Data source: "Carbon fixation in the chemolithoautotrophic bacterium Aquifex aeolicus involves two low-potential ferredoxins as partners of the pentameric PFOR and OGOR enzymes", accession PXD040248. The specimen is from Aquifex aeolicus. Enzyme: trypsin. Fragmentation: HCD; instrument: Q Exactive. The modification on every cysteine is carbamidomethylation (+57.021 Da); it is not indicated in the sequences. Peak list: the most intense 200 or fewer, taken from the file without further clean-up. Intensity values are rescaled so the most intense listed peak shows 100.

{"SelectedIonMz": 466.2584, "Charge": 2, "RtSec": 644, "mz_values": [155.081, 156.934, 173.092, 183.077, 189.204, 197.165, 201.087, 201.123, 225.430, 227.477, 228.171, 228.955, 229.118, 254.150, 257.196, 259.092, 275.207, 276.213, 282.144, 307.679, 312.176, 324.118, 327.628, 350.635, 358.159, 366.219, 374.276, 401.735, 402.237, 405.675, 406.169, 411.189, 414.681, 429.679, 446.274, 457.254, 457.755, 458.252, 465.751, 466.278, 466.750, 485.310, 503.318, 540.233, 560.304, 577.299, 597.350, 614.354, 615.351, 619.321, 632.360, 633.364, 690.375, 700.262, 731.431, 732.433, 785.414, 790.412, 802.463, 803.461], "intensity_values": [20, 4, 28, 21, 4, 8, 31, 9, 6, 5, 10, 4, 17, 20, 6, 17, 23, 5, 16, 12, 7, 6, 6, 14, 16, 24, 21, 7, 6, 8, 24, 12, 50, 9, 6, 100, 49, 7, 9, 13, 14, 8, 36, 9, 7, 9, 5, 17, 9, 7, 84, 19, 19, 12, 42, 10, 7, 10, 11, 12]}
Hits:
- EAVEEVKK 99%
PTMs: none | Formula: C40H70N10O15 | Monoisotopic mass: 930.5022 Da | Matched intensity: 67% | Source protein: Reverse gyrase 1 (rgy1, O67037) | Position in protein: 335-342 | Species: Aquifex aeolicus | Precursor neutral mass: 930.502 Da | Stretches of unproven order: none
Peak assignments:
m/z 275.207: y2
m/z 374.276: y3
m/z 503.318: y4
m/z 632.360: y5
m/z 731.431: y6
m/z 366.219: y6^2
m/z 802.463: y7
m/z 401.735: y7^2
m/z 201.087: b2
m/z 785.414: b7
m/z 257.196: y2-H2O
m/z 485.310: y4-H2O
m/z 614.354: y5-H2O
m/z 307.679: y5-H2O^2
m/z 183.077: b2-H2O
m/z 282.144: b3-H2O
m/z 411.189: b4-H2O
m/z 540.233: b5-H2O
m/z 173.092: a2
m/z 457.254: parent-H2O^2
m/z 201.123: internal VE-CO
m/z 228.171: internal VK
m/z 229.118: internal VE
m/z 259.092: internal EE
m/z 358.159: internal VEE
m/z 276.213: y2 iso1
m/z 402.237: y7^2 iso1
m/z 457.755: parent-H2O^2 iso1
m/z 633.364: y5 iso1
m/z 732.433: y6 iso1